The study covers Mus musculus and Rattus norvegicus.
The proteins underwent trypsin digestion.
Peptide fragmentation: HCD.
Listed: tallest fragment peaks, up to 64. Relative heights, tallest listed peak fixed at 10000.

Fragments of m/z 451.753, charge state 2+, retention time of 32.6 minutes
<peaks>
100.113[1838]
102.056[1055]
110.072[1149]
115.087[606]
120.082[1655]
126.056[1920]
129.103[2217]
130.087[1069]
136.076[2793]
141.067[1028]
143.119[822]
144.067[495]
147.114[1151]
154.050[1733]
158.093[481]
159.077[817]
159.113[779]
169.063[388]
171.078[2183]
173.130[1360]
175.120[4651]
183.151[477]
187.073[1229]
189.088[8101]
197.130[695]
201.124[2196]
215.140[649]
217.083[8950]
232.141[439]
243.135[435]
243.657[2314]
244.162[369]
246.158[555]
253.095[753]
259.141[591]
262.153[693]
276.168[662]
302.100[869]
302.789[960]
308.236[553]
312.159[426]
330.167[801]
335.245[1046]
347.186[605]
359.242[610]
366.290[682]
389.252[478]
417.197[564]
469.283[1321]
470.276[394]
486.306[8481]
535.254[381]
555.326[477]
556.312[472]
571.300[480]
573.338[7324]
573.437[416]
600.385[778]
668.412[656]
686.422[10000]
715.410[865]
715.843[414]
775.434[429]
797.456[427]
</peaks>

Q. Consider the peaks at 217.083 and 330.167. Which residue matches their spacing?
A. The distance between the peaks is 113.084, which fits the residue mass of leucine or isoleucine (L/I), 113.084.

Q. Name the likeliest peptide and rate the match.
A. SELSPITR
Match confidence: secure, 99%
Not ruled out: n/a

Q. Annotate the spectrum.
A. 102.056 immonium E; 158.093 y1-NH3+; 173.130 int(LS-CO); 175.120 y1+; 189.088 a2+; 197.130 int(IT-H2O); 201.124 int(LS); 215.140 int(IT); 217.083 b2+; 243.135 int(EL); 243.657 y4++; 259.141 y2-NH3+; 276.168 y2+; 312.159 b3-H2O+; 330.167 b3+; 389.252 y3+; 417.197 b4+; 469.283 y4-NH3+; 486.306 y4+; 555.326 y5-H2O+; 556.312 y5-NH3+; 573.338 y5+; 668.412 y6-H2O+; 686.422 y6+; 797.456 y7-H2O+

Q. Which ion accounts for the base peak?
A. The identity of the m/z 686.422 peak is y6+: the last 6 residues (LSPITR), charge 1+.

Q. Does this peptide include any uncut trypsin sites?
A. No, none.

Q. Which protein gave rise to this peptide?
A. Adenomatous polyposis coli protein (Apc, Q61315, Mus musculus), residues 2280 to 2287; number of other genes with the same peptide: 1.

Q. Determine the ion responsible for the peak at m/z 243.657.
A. Assignment for m/z 243.657: y4++, i.e. the last 4 residues (PITR), charge 2+.